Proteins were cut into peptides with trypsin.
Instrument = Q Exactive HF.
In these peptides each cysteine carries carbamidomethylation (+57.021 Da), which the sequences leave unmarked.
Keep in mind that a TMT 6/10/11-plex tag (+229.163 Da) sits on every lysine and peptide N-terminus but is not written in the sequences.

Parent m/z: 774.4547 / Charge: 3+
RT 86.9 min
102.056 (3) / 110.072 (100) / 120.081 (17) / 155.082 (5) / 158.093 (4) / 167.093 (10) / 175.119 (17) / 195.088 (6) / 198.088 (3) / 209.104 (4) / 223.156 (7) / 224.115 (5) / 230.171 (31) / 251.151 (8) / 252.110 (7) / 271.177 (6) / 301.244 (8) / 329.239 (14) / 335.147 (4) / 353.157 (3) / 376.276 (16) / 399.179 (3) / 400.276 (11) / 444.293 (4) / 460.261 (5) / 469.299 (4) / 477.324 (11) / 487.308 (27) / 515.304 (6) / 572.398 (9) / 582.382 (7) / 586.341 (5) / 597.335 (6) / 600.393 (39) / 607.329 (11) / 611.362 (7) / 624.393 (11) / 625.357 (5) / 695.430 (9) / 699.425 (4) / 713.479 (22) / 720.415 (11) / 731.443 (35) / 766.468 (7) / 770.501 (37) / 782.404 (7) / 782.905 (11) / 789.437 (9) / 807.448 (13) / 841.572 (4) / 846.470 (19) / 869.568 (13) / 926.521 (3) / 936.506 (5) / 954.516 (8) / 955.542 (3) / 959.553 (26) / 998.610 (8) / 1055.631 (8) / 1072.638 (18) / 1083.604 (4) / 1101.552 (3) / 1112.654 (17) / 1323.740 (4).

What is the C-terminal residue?
Arginine (R)

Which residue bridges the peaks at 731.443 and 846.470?
A difference of 115.027 is observed; it matches aspartate (D), residue mass 115.027.

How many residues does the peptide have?
21 residues in total.

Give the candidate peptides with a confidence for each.
- VASLIGVEGGHLIDSSLGVLR | 99%

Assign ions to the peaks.
175.119 y1, 444.293 y4, 731.443 y7, 846.470 y8, 959.553 y9, 1072.638 y10, 1323.740 y13, 329.239 b1, 400.276 b2, 487.308 b3, 600.393 b4, 713.479 b5, 770.501 b6, 869.568 b7, 998.610 b8, 1055.631 b9, 1112.654 b10, 625.357 b11++, 158.093 y1-NH3, 271.177 y2-NH3, 469.299 b3-H2O, 582.382 b4-H2O, 301.244 a1, 572.398 a4, 841.572 a7, 167.093 internal GH-CO, 195.088 internal GH, 223.156 internal HL-CO, 251.151 internal HL, 252.110 internal GGH, 102.056 imm E, 110.072 imm H, 230.171 cleaved tag

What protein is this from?
Dipeptidase 1 (Dpep1, P31428), residues 134 to 154.

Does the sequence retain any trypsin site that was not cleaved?
None present.

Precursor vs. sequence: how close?
The calculated m/z comes out at 774.4512, for an error of +4.5 ppm.